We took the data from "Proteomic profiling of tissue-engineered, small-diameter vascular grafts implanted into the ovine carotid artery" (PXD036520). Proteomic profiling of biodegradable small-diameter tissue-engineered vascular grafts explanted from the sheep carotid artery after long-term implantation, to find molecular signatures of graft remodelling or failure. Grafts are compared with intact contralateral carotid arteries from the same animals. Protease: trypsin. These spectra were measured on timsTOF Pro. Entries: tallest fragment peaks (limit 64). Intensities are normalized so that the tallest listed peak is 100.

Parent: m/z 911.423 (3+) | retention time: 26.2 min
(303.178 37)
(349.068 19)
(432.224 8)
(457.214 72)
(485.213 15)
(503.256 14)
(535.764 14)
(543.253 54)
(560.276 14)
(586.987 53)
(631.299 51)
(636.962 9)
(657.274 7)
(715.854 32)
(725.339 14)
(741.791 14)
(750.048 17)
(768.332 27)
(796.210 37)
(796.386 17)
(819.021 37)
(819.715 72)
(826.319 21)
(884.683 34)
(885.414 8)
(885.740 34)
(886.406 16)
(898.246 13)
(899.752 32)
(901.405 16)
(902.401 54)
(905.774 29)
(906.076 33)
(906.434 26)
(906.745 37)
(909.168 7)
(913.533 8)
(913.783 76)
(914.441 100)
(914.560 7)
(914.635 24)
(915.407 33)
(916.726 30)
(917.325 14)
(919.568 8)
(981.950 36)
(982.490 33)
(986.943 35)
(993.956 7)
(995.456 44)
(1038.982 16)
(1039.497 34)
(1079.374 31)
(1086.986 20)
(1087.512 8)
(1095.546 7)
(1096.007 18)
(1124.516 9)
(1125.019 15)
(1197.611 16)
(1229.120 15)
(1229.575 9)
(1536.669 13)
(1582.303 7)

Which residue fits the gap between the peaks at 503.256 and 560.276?
The difference is 57.020, which corresponds to glycine (G), residue mass 57.021.

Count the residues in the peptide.
Its length is 25 residues.

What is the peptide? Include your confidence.
FEAHGDINTIVC[Carbamidomethyl]NSKDGGAWGAEQR
Estimated probability: 99%

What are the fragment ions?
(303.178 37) [y2]
(349.068 19) [n/a]
(432.224 8) [y3]
(457.214 72) [y9-H2O^2]
(485.213 15) [b4]
(503.256 14) [y4]
(535.764 14) [n/a]
(543.253 54) [y5-NH3]
(560.276 14) [y5]
(586.987 53) [n/a]
(631.299 51) [y12^2]
(636.962 9) [n/a]
(657.274 7) [b6]
(715.854 32) [n/a]
(725.339 14) [n/a]
(741.791 14) [n/a]
(750.048 17) [n/a]
(768.332 27) [y14^2]
(796.210 37) [n/a]
(796.386 17) [n/a]
(819.021 37) [n/a]
(819.715 72) [n/a]
(826.319 21) [n/a]
(884.683 34) [n/a]
(885.414 8) [n/a]
(885.740 34) [n/a]
(886.406 16) [n/a]
(898.246 13) [n/a]
(899.752 32) [n/a]
(901.405 16) [b16^2]
(902.401 54) [n/a]
(905.774 29) [n/a]
(906.076 33) [n/a]
(906.434 26) [n/a]
(906.745 37) [n/a]
(909.168 7) [n/a]
(913.533 8) [n/a]
(913.783 76) [n/a]
(914.441 100) [n/a]
(914.560 7) [n/a]
(914.635 24) [n/a]
(915.407 33) [n/a]
(916.726 30) [n/a]
(917.325 14) [n/a]
(919.568 8) [n/a]
(981.950 36) [y18^2]
(982.490 33) [n/a]
(986.943 35) [n/a]
(993.956 7) [b19^2]
(995.456 44) [n/a]
(1038.982 16) [n/a]
(1039.497 34) [n/a]
(1079.374 31) [n/a]
(1086.986 20) [b20^2]
(1087.512 8) [y20-NH3^2]
(1095.546 7) [n/a]
(1096.007 18) [y20^2]
(1124.516 9) [y21^2]
(1125.019 15) [y21^2 iso1]
(1197.611 16) [n/a]
(1229.120 15) [n/a]
(1229.575 9) [n/a]
(1536.669 13) [n/a]
(1582.303 7) [n/a]

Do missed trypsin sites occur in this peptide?
Missed cleavages: 1; C-terminal to K15.